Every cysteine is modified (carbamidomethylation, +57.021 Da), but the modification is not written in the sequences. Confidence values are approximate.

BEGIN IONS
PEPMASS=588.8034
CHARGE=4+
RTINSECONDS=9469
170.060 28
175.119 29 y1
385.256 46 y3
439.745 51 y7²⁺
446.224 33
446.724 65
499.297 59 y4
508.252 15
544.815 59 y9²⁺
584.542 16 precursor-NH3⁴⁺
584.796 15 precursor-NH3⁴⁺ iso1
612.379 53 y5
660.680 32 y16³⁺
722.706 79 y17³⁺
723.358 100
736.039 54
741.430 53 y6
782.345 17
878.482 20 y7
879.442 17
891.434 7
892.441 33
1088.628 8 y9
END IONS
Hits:
1. WWDRESEFKPLHEINPLR | firm
PTMs: none
Elemental formula: C109H158N30O29
Monoisotopic mass: 2351.1811 Da
Intensity explained: 58%
Bonds covered: 9 of 17
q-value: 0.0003
Protein: Ubiquinone biosynthesis O-methyltransferase (ubiG, Q88M10)
Location: 19-36
Taxon: Pseudomonas putida
Observed mass: 2351.184 Da
Stretches of unproven order: D3-K9, P10-L11, P16-L17

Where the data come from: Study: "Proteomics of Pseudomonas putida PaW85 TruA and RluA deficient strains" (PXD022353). The origin of the sample is Pseudomonas putida KT2440. Sample conditions: strain: PaW85 (KT2440 isogenic); material: whole cells; genotype: truA deletion; medium: M9 glucose + casamino acids; time: mid-log phase. Digest: trypsin. Data acquired on LTQ Orbitrap XL.